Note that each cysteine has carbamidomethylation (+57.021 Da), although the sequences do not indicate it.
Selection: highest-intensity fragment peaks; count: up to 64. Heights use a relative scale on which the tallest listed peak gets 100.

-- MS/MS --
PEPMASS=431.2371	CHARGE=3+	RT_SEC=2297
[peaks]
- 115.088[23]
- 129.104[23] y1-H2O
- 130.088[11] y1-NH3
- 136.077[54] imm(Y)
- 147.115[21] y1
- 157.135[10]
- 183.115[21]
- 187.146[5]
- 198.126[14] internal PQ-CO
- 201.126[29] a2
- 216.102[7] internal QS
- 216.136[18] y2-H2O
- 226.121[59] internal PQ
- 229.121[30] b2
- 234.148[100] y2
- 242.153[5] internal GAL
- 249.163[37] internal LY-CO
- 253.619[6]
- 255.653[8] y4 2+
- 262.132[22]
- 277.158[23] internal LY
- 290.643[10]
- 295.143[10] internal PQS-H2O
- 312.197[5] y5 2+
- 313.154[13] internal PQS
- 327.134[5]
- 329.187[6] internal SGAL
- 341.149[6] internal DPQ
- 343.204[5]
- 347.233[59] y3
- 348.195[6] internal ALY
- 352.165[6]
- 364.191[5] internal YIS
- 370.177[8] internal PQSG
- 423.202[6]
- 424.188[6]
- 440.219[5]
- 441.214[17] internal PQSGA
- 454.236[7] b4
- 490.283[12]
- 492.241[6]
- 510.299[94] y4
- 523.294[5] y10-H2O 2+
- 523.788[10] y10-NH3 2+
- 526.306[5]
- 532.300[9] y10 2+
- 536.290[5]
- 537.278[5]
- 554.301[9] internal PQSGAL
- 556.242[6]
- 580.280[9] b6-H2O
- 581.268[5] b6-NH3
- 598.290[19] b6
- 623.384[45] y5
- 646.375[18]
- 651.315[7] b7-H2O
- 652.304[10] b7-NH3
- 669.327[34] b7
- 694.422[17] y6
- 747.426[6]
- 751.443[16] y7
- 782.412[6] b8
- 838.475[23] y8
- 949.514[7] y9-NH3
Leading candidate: LDPQSGALYISK - firm
Mods: none
Formula: C58H94N14O19
Calculated mass: 1290.6820 Da
Mass error: +5.8 ppm
Intensity explained: 83%
Cleavages seen: 9 of 11
Species: Homo sapiens
Precursor neutral mass: 1290.689 Da
Order taken from the database: L1-D2, P3-Q4

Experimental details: Taxon: Homo sapiens. Proteolysis was carried out with trypsin. Fragmentation used: HCD.